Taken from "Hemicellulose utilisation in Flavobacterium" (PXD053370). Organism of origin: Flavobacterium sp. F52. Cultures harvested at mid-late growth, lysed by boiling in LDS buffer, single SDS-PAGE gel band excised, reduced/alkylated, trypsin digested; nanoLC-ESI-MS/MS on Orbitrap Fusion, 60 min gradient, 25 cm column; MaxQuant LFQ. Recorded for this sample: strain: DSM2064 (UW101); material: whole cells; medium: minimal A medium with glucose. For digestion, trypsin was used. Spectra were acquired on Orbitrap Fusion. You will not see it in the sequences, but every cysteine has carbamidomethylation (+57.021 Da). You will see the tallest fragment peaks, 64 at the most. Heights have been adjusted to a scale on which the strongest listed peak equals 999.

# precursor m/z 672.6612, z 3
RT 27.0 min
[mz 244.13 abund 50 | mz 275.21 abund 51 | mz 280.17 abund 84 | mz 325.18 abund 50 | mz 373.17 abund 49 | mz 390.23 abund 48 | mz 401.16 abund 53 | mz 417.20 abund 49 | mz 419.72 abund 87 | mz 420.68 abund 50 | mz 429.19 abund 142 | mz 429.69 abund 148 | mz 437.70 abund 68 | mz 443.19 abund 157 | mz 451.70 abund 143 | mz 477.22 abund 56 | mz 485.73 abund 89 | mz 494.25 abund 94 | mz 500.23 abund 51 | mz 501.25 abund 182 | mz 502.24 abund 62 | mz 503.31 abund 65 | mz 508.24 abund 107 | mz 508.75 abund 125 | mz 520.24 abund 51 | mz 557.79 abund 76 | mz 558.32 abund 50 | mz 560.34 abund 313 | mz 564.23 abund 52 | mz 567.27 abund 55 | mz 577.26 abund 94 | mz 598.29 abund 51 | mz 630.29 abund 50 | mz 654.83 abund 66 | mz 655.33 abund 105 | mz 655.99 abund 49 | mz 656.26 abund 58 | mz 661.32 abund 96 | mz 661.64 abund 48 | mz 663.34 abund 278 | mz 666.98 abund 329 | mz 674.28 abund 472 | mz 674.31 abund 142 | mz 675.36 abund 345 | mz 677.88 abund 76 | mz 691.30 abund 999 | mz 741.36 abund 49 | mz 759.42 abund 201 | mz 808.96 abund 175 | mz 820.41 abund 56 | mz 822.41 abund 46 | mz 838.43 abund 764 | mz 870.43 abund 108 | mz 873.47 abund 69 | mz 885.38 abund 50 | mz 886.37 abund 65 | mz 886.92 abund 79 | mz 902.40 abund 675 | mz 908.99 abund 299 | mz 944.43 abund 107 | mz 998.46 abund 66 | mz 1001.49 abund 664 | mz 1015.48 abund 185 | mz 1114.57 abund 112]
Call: KDEFGNPNIYYDGLDKK
Conf.: 99%
Mods: none
Elemental formula: C91H134N22O30
Monoisotopic mass: 2014.9636 Da
Share of listed intensity explained: 71%
Bonds covered: 14 of 16
Fragment matches: 244.13 [b2] | 275.21 [y2] | 373.17 [b3] | 390.23 [y3] | 401.16 [internal-DGLD] | 419.72 [y7^2] | 443.19 [b8-NH3^2] | 451.70 [b8^2] | 501.25 [y8^2] | 503.31 [y4] | 508.24 [b9^2] | 508.75 [b9^2 M+1] | 520.24 [b4] | 557.79 [y9^2] | 560.34 [y5] | 577.26 [b5] | 663.34 [y11^2] | 666.98 [prec-NH3^3] | 674.28 [b6-NH3] | 675.36 [y6] | 691.30 [b6] | 820.41 [y7-H2O] | 822.41 [y14^2] | 838.43 [y7] | 885.38 [b8-NH3] | 886.92 [y15^2] | 902.40 [b8] | 944.43 [y16^2] | 998.46 [b9-NH3] | 1001.49 [y8] | 1015.48 [b9] | 1114.57 [y9]